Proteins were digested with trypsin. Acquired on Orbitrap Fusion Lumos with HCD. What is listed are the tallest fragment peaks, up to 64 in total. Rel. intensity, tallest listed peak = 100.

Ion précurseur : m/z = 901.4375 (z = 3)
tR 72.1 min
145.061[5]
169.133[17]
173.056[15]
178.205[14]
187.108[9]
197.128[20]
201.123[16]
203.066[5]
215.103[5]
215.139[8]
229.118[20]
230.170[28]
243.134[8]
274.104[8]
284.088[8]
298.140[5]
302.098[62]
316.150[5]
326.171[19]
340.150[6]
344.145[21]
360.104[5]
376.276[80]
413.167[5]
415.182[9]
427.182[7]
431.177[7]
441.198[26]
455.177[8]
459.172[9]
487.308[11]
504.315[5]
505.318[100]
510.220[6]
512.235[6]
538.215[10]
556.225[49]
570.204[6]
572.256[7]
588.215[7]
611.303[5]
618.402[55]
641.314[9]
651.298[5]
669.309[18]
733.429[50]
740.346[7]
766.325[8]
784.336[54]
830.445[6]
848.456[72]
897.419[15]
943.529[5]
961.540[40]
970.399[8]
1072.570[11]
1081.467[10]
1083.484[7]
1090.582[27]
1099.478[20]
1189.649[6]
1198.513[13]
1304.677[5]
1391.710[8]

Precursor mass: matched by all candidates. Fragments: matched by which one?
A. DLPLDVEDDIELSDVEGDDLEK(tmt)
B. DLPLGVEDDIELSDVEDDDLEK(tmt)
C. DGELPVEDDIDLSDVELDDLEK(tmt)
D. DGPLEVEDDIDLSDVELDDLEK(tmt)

Answer: C, DGELPVEDDIDLSDVELDDLEK(tmt). Match counts for b and y ions: 8 for A, 7 for B, 19 for C and 17 for D.

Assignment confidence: 99%
Assigned peaks: 145.061 -> a2, 169.133 -> PV-CO internal, 173.056 -> b2, 187.108 -> DV-CO internal, 197.128 -> PV internal, 201.123 -> LS internal, 203.066 -> SD internal, 215.103 -> DV internal, 215.139 -> EL-CO internal, 229.118 -> VE internal, 230.170 -> intact tag, 243.134 -> EL internal, 274.104 -> a3, 284.088 -> b3-H2O, 298.140 -> DLS-H2O internal, 302.098 -> b3, 316.150 -> DLS internal, 326.171 -> PVE internal, 344.145 -> VED internal, 360.104 -> EDD internal, 376.276 -> y1, 415.182 -> b4, 431.177 -> DLSD internal, 441.198 -> PVED internal, 459.172 -> VEDD internal, 487.308 -> y2-H2O, 505.318 -> y2, 512.235 -> b5, 556.225 -> PVEDD internal, 611.303 -> b6, 618.402 -> y3, 669.309 -> PVEDDI internal, 733.429 -> y4, 740.346 -> b7, 830.445 -> y5-H2O, 848.456 -> y5, 943.529 -> y6-H2O, 961.540 -> y6, 970.399 -> b9, 1072.570 -> y7-H2O, 1083.484 -> b10, 1090.582 -> y7, 1189.649 -> y8, 1198.513 -> b11, 1304.677 -> y9, 1391.710 -> y10